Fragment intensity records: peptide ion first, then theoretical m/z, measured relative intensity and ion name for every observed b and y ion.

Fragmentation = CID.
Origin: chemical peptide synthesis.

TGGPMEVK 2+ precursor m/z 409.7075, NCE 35
147.113; 1000 (y1) | 159.076; 3401 (b2) | 216.098; 1600 (b3)
246.181; 2800 (y2) | 302.162; 1400 (y5^2+) | 313.151; 200 (b4)
330.673; 3798 (y6^2+) | 359.184; 1000 (y7^2+) | 375.224; 1200 (y3)
444.191; 400 (b5) | 506.264; 400 (y4) | 573.234; 1600 (b6)
603.317; 4199 (y5) | 660.339; 9999 (y6) | 672.302; 1800 (b7)
717.360; 2800 (y7)

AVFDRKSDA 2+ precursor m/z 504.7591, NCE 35
171.113; 1100 (b2) | 205.082; 200 (y2) | 288.659; 600 (y5^2+)
292.114; 200 (y3) | 318.181; 300 (b3) | 346.172; 100 (y6^2+)
359.206; 200 (b6^2+) | 402.722; 1700 (b7^2+) | 420.209; 9999 (y4)
433.208; 1000 (b4) | 460.235; 7997 (b8^2+) | 469.241; 6000 (y8^2+)
576.310; 3000 (y5) | 589.309; 400 (b5) | 691.337; 1600 (y6)
717.404; 1700 (b6) | 804.436; 300 (b7) | 838.405; 5097 (y7)

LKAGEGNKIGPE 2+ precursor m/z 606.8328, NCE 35
242.186; 1999 (b2) | 245.113; 2300 (y2) | 302.135; 1999 (y3)
313.223; 800 (b3) | 329.182; 100 (y6^2+) | 370.245; 400 (b4)
415.219; 400 (y4) | 422.214; 200 (y8^2+) | 456.269; 100 (b9^2+)
484.780; 600 (b10^2+) | 486.243; 400 (y10^2+) | 499.287; 1500 (b5)
533.306; 3899 (b11^2+) | 543.314; 900 (y5) | 550.291; 3100 (y11^2+)
556.309; 400 (b6) | 657.357; 800 (y6) | 670.352; 1000 (b7)
714.378; 3999 (y7) | 798.447; 1100 (b8) | 843.421; 700 (y8)
900.442; 3200 (y9) | 911.531; 2199 (b9) | 968.552; 2199 (b10)
971.479; 9999 (y10) | 1065.605; 200 (b11)

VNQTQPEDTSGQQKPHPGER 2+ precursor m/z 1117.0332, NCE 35
443.225; 200 (b4) | 458.236; 4599 (y4) | 571.283; 1700 (b5)
595.295; 1000 (y5) | 661.334; 1000 (y12^2+) | 692.347; 9398 (y6)
718.847; 200 (y13^2+) | 797.379; 1000 (b7) | 820.442; 2199 (y7)
831.895; 6098 (y15^2+) | 912.406; 1500 (b8) | 946.448; 1200 (y17^2+)
948.501; 1000 (y8) | 1010.478; 500 (y18^2+) | 1067.499; 900 (y19^2+)
1076.560; 700 (y9) | 1100.485; 1400 (b10) | 1133.581; 1500 (y10)
1220.613; 1600 (y11) | 1285.566; 600 (b12) | 1321.661; 9999 (y12)
1413.624; 1000 (b13) | 1436.688; 2400 (y13) | 1541.719; 1100 (b14)
1565.730; 200 (y14) | 1638.772; 200 (b15) | 1662.783; 7201 (y15)
1775.831; 2900 (b16)

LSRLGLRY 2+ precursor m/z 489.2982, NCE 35
182.081; 1765 (y1) | 311.190; 1177 (y5^2+) | 338.182; 588 (y2)
357.224; 1765 (b3) | 389.240; 1177 (y6^2+) | 398.761; 9999 (b7^2+)
432.756; 1177 (y7^2+) | 451.266; 1177 (y3) | 508.288; 2942 (y4)
527.330; 588 (b5) | 621.372; 4707 (y5) | 640.414; 2942 (b6)
796.515; 588 (b7)

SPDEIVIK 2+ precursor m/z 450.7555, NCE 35
147.113; 600 (y1) | 185.092; 1200 (b2) | 260.197; 700 (y2)
300.119; 700 (b3) | 301.200; 100 (y5^2+) | 358.713; 900 (y6^2+)
359.265; 900 (y3) | 407.239; 9999 (y7^2+) | 429.162; 600 (b4)
472.349; 800 (y4) | 542.246; 500 (b5) | 601.392; 1000 (y5)
641.314; 800 (b6) | 716.419; 4799 (y6) | 754.398; 700 (b7)
813.472; 300 (y7)

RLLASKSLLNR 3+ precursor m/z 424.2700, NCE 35
175.119; 1100 (y1) | 201.627; 1300 (y3^2+) | 227.660; 100 (b4^2+)
258.169; 300 (y4^2+) | 270.192; 400 (b2) | 271.176; 200 (b5^2+)
289.162; 1400 (y2) | 301.685; 700 (y5^2+) | 335.224; 1000 (b6^2+)
365.732; 1100 (y6^2+) | 378.740; 1800 (b7^2+) | 383.277; 1800 (b3)
402.246; 9701 (y3) | 409.248; 2600 (y7^2+) | 435.282; 800 (b8^2+)
444.767; 300 (y8^2+) | 454.314; 3798 (b4) | 491.824; 500 (b9^2+)
501.309; 400 (y9^2+) | 515.330; 6298 (y4) | 541.346; 7099 (b5)
548.846; 600 (b10^2+) | 557.851; 1899 (y10^2+) | 602.362; 9999 (y5)
669.441; 3899 (b6) | 730.457; 200 (y6)

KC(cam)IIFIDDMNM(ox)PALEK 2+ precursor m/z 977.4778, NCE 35
389.239; 769 (y3) | 402.217; 769 (b3) | 515.301; 1922 (b4)
557.329; 4231 (y5) | 662.369; 2307 (b5) | 704.365; 769 (y6)
747.843; 384 (b12^2+) | 775.453; 4614 (b6) | 776.873; 1538 (y13^2+)
818.408; 1153 (y7) | 890.480; 4614 (b7) | 904.425; 1538 (b15^2+)
913.430; 4614 (y15^2+) | 949.448; 9999 (y8) | 1005.507; 3076 (b8)
1064.475; 4231 (y9) | 1136.548; 1538 (b9) | 1179.502; 7690 (y10)
1250.591; 1153 (b10) | 1292.586; 4614 (y11) | 1397.626; 2693 (b11)
1439.655; 5000 (y12) | 1552.739; 2307 (y13) | 1565.716; 769 (b13)
1665.823; 769 (y14) | 1678.800; 1153 (b14) | 1825.853; 384 (y15)

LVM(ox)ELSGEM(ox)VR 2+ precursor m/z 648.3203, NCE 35
213.160; 200 (b2) | 274.187; 500 (y2) | 360.195; 900 (b3)
404.205; 200 (y7^2+) | 421.223; 1100 (y3) | 489.238; 1899 (b4)
542.244; 8300 (y9^2+) | 550.265; 1300 (y4) | 591.778; 300 (y10^2+)
602.322; 5000 (b5) | 607.287; 6498 (y5) | 689.354; 2900 (b6)
694.319; 9999 (y6) | 746.375; 500 (b7) | 807.403; 2400 (y7)
875.418; 800 (b8) | 936.445; 2700 (y8) | 1022.453; 700 (b9)
1083.481; 1899 (y9) | 1121.522; 1700 (b10)

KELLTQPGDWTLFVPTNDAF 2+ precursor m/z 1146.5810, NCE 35
484.313; 100 (b4) | 567.241; 200 (y5) | 585.361; 200 (b5)
664.294; 7402 (y6) | 713.419; 1100 (b6) | 763.362; 1800 (y7)
910.430; 600 (y8) | 982.520; 800 (b9) | 1023.515; 400 (y9)
1028.523; 300 (b18^2+) | 1064.042; 600 (b19^2+) | 1124.562; 300 (y10)
1168.600; 400 (b10) | 1269.647; 700 (b11) | 1310.642; 500 (y11)
1382.731; 1600 (b12) | 1529.800; 2400 (b13) | 1579.743; 2199 (y14)
1628.868; 9999 (b14) | 1707.801; 200 (y15) | 1808.849; 200 (y16)

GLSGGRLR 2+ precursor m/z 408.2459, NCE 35
171.113; 3767 (b2) | 175.119; 5654 (y1) | 251.166; 435 (y4^2+)
258.145; 1160 (b3) | 279.677; 2463 (y5^2+) | 288.203; 2029 (y2)
315.166; 870 (b4) | 323.193; 9999 (y6^2+) | 372.188; 580 (b5)
379.735; 2463 (y7^2+) | 444.304; 290 (y3) | 501.326; 724 (y4)
528.289; 3188 (b6) | 558.347; 2029 (y5) | 641.373; 3479 (b7)
645.379; 5219 (y6)

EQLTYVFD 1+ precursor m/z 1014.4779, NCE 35
472.240; 333 (b4) | 543.245; 778 (y4) | 635.304; 1999 (b5)
644.293; 1000 (y5) | 734.372; 9999 (b6) | 757.377; 1111 (y6)
881.440; 7553 (b7)

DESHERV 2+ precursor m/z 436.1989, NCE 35
245.077; 2099 (b2) | 270.648; 2099 (y4^2+) | 274.187; 1100 (y2)
314.164; 9999 (y5^2+) | 332.109; 400 (b3) | 377.659; 3798 (b6^2+)
378.685; 3401 (y6^2+) | 403.230; 3300 (y3) | 469.168; 600 (b4)
540.289; 2500 (y4) | 598.210; 600 (b5) | 627.321; 4799 (y5)
754.311; 100 (b6)

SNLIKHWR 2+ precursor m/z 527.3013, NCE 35
175.119; 1300 (y1) | 202.082; 3300 (b2) | 313.680; 500 (y4^2+)
315.166; 5497 (b3) | 347.206; 100 (b6^2+) | 361.198; 2600 (y2)
370.222; 400 (y5^2+) | 426.764; 3899 (y6^2+) | 428.250; 2300 (b4)
440.245; 300 (b7^2+) | 483.785; 1300 (y7^2+) | 498.257; 9101 (y3)
556.345; 200 (b5) | 626.352; 9999 (y4) | 693.404; 100 (b6)
739.436; 3999 (y5) | 852.520; 1000 (y6) | 879.484; 1300 (b7)